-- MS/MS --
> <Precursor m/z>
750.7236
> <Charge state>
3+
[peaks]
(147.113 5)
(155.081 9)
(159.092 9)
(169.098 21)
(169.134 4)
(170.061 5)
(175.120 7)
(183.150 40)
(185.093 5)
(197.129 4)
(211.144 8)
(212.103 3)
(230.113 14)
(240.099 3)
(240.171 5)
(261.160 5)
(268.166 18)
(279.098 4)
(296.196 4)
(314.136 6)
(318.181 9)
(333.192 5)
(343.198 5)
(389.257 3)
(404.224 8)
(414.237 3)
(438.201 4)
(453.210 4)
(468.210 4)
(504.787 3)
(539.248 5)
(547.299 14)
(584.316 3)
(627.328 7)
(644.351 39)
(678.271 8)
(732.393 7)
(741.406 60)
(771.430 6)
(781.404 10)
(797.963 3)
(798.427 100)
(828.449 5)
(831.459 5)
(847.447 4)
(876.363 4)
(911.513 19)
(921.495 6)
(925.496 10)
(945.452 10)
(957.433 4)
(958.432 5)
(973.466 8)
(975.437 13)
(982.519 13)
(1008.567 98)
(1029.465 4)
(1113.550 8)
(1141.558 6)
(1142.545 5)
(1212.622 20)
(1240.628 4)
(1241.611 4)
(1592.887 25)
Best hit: ASPSPTDPVVPAVPIGPPPAGFR plus an aluminium ion in place of three protons (+23.958 Da), site not determined
Match confidence: uncertain, 40%
Assignments:
175.120	y1
547.299	y5
644.351	y6
741.406	y7
798.427	y8
911.513	y9
1008.567	y10
504.787	y10(2+)
876.363	b9
975.437	b10
627.328	y6-NH3
781.404	y8-NH3
957.433	b10-H2O
155.081	internal GP
169.098	internal PA
169.134	internal PV-CO
183.150	internal PI-CO
185.093	internal SP
197.129	internal PV
211.144	internal PI
268.166	internal VPA
296.196	internal PVV

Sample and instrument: The biological material was derived from Homo sapiens. The sample: material: cells; extract: streptavidin pull-down of biotinylated proteins. Digestion was done with trypsin. Analysis was carried out on Q Exactive HF. Peaks come from MaxQuant's processed lists, in which most multiply charged fragments are given as 1+.